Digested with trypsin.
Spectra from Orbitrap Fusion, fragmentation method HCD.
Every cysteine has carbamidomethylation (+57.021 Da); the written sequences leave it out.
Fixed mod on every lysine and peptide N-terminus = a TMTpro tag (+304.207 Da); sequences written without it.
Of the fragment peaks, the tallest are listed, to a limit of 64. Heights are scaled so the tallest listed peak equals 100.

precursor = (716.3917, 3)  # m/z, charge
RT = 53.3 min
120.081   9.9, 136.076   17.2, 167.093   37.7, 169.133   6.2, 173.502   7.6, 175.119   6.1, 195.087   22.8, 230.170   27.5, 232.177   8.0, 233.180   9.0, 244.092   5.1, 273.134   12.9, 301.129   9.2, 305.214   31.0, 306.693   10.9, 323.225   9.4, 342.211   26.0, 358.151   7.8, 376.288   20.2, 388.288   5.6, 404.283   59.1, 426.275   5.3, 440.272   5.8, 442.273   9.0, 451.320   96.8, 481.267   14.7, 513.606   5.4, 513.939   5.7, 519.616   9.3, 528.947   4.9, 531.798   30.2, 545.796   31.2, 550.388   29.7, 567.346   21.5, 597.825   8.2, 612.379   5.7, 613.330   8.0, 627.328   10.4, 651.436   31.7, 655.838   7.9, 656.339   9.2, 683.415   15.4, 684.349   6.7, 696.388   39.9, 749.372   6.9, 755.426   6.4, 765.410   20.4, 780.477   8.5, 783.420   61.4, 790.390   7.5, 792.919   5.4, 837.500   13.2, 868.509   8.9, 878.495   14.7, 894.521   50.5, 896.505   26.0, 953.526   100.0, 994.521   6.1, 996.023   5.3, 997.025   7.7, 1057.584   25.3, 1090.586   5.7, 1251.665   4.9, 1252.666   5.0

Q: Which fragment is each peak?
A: 136.08 is immonium Y, 167.09 is internal-GH-CO, 195.09 is internal-GH, 244.09 is internal-GGE, 273.13 is internal-HY-CO, 301.13 is internal-HY, 305.21 is cleaved tag, 358.15 is internal-GHY, 376.29 is a1, 404.28 is b1, 451.32 is y1, 545.80 is b7^2, 550.39 is y2, 567.35 is b2, 597.83 is y8^2, 627.33 is b8^2, 651.44 is y3, 655.84 is b9^2, 656.34 is b9^2 13C, 684.35 is b10^2, 696.39 is b3, 755.43 is a4, 765.41 is b4-H2O, 780.48 is y4, 783.42 is b4, 790.39 is b12-H2O^2, 837.50 is y5, 868.51 is a5, 878.50 is b5-H2O, 894.52 is y6, 896.51 is b5, 953.53 is b6, 1057.58 is y7, 1090.59 is b7, 1251.67 is y9, 1252.67 is y9 13C

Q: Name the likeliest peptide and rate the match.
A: VYESIGHYGGETVK, very strong, 99%

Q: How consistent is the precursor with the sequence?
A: The calculated m/z is 716.3925, so the error is -1.1 ppm.

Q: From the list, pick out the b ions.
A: b1, b2, b3, b4, b5, b6, b7, b8, b9 and b10.